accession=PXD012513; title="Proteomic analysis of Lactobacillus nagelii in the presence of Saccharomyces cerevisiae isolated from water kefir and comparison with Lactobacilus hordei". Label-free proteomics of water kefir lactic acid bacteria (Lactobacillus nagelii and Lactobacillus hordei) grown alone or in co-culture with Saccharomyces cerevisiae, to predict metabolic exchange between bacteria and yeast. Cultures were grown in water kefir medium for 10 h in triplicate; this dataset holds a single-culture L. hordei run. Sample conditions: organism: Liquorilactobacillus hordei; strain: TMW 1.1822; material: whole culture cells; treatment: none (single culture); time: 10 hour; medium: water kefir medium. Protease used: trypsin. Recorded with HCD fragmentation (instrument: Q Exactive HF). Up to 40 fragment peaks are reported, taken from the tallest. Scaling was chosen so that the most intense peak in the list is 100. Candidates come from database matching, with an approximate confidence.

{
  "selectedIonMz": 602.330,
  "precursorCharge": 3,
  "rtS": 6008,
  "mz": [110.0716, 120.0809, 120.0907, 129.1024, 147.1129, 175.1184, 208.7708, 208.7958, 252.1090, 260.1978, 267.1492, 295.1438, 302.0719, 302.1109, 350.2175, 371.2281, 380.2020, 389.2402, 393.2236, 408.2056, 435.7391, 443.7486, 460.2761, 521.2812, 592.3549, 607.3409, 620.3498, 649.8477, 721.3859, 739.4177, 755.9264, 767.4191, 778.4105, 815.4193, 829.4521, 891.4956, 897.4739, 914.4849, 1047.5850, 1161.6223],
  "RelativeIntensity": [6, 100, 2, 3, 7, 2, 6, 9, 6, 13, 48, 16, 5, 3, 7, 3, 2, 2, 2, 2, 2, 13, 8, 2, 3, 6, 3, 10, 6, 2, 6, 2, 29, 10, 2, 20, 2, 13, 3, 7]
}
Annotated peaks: 110.07 [H immonium]; 120.08 [F immonium]; 129.10 [y1-H2O]; 147.11 [y1]; 252.11 [internal HN]; 260.20 [y2]; 267.15 [a2]; 295.14 [b2]; 350.22 [internal LVH]; 371.23 [y3-H2O]; 389.24 [y3]; 408.21 [b7++]; 460.28 [y4]; 607.34 [y5]; 649.85 [y12++]; 721.39 [y6]; 755.93 [y14++]; 778.41 [y7]; 815.42 [b7]; 829.45 [y15++]; 891.50 [y8]; 897.47 [b8-NH3]; 914.48 [b8]; 1047.59 [y10]; 1161.62 [y11]
Leading candidate: FFLVHNGVIGNFAELK (confidence 0.99)
Modifications: none
Matched intensity: 85%
Protein match: Glutamine--fructose-6-phosphate aminotransferase [isomerizing] (glmS, A0A3S6QRI9)
Observed mass: 1803.968 Da
Residues whose order the peaks leave open: L3-V4